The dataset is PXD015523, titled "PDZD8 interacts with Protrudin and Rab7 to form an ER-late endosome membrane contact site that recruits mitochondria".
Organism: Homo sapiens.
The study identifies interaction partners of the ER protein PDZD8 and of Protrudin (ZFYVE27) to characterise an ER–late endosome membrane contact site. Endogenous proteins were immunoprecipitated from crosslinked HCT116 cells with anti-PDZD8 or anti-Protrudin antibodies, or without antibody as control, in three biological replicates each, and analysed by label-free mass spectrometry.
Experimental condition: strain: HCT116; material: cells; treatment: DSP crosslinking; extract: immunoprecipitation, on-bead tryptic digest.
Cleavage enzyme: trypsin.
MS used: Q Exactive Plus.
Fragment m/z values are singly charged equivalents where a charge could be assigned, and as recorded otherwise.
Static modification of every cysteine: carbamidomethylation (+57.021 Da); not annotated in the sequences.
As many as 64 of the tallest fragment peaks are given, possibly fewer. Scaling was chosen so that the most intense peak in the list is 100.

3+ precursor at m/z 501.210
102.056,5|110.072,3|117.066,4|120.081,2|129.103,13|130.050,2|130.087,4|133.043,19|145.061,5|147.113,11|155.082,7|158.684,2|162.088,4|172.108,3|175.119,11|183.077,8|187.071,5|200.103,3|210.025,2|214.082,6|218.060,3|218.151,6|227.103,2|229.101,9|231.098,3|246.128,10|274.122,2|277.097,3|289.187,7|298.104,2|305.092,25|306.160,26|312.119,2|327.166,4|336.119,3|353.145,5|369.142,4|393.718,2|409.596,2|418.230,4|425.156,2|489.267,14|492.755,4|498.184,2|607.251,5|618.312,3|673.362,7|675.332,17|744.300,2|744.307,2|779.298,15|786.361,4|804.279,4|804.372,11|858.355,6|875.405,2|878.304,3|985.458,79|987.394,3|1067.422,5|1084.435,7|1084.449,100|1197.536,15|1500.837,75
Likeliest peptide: SGCIPENHGEDMR
Match probability: 99%
Modified residues: only the fixed ones | Intensity explained: 38% | Cleavages seen: 9 of 12 | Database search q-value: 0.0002 | Protein match: Pseudouridylate synthase 1 homolog (PUS1, Q9Y606) | Location: 123-135 | Protein's organism: Homo sapiens
Matched peaks:
102.056,5 = E immonium|110.072,3 = H immonium|117.066,4 = a2|120.081,2 = unassigned|129.103,13 = unassigned|130.050,2 = unassigned|130.087,4 = unassigned|133.043,19 = C(cam) immonium|145.061,5 = b2|147.113,11 = unassigned|155.082,7 = unassigned|158.684,2 = unassigned|162.088,4 = unassigned|172.108,3 = unassigned|175.119,11 = y1|183.077,8 = unassigned|187.071,5 = unassigned|200.103,3 = unassigned|210.025,2 = unassigned|214.082,6 = unassigned|218.060,3 = unassigned|218.151,6 = unassigned|227.103,2 = unassigned|229.101,9 = unassigned|231.098,3 = unassigned|246.128,10 = unassigned|274.122,2 = unassigned|277.097,3 = a3|289.187,7 = unassigned|298.104,2 = unassigned|305.092,25 = b3|306.160,26 = y2|312.119,2 = unassigned|327.166,4 = unassigned|336.119,3 = unassigned|353.145,5 = unassigned|369.142,4 = unassigned|393.718,2 = unassigned|409.596,2 = unassigned|418.230,4 = unassigned|425.156,2 = unassigned|489.267,14 = unassigned|492.755,4 = unassigned|498.184,2 = unassigned|607.251,5 = y5|618.312,3 = unassigned|673.362,7 = unassigned|675.332,17 = unassigned|744.300,2 = unassigned|744.307,2 = y6|779.298,15 = unassigned|786.361,4 = unassigned|804.279,4 = unassigned|804.372,11 = unassigned|858.355,6 = y7|875.405,2 = unassigned|878.304,3 = unassigned|985.458,79 = unassigned|987.394,3 = y8|1067.422,5 = y9-NH3|1084.435,7 = unassigned|1084.449,100 = y9|1197.536,15 = y10|1500.837,75 = unassigned